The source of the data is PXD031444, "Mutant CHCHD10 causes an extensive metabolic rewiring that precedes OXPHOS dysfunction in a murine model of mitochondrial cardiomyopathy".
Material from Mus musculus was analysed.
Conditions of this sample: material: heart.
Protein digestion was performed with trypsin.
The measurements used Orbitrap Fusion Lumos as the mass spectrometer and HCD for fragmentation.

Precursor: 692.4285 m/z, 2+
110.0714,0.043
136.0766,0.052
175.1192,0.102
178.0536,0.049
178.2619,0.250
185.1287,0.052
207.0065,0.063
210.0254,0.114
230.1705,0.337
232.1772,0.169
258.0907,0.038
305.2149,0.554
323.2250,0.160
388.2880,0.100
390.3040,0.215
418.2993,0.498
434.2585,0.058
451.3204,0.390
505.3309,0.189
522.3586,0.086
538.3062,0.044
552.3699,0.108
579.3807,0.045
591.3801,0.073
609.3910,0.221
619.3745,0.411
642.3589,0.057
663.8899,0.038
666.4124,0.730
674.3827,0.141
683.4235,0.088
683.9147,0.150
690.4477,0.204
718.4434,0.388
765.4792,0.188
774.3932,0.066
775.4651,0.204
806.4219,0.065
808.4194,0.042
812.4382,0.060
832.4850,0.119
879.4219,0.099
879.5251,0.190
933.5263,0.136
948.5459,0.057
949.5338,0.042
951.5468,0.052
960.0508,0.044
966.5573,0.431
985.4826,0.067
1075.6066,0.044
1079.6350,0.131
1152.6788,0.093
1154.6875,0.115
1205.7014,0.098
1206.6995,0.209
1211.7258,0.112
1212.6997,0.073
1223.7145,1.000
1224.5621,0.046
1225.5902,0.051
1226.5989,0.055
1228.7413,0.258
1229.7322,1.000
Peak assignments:
mz,ion
451.32,y1 +K(+304.21)
552.37,y2 +T
609.39,y3 +G
666.41,y4 +G
765.48,y5 +V
879.53,y6 +N
966.56,y7 +S
418.30,b1 +(+304.21)-L
505.33,b2 +S
619.37,b3 +N
718.44,b4 +V
775.47,b5 +G
832.49,b6 +G
933.53,b7 +T
948.55,y7-18
949.53,y7-17
390.30,a1
591.38,a3
690.45,a4
683.42,p-18^2
683.91,p-17^2
305.21,whole tag
Sequence: (+304.21)-LSNVGGTK(+304.21)
P(correct): 99%
Calculated monoisotopic mass: 1382.8379 Da; Precursor error: +3.3 ppm; Share of listed intensity explained: 49%; Bond coverage: 7 of 7; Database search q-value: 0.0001; From protein: Titin (Ttn, A2ASS6); Observed mass: 1382.842 Da